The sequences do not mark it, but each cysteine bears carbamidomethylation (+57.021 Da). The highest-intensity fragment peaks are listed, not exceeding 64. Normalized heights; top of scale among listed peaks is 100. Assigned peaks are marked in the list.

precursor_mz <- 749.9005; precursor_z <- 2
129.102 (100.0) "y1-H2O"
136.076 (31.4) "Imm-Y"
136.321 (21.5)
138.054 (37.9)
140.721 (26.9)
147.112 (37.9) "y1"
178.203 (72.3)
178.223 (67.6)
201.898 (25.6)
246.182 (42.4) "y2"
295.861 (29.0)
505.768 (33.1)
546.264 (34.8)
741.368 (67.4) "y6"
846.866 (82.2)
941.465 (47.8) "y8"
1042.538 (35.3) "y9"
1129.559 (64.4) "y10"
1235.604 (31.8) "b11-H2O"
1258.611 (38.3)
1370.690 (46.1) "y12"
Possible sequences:
- KLQSTTVMNSYVK (almost certain)
Modifications: none
Formula: C65H111N17O21S
Monoisotopic mass: 1497.7861 Da
Error: +0.2 ppm
Share of listed intensity explained: 52%
Bond coverage: 7 of 12
Precursor neutral mass: 1497.786 Da
Order not fixed by the main ion series: L2-Q3, T6-V7, M8-Y11

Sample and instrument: The sample is from Macaca mulatta. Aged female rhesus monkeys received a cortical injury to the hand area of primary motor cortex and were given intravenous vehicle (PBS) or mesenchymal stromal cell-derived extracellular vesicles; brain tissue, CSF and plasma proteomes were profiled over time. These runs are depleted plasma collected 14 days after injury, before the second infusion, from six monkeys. Digestion enzyme: trypsin. Run on Orbitrap Fusion Lumos, fragmented with HCD.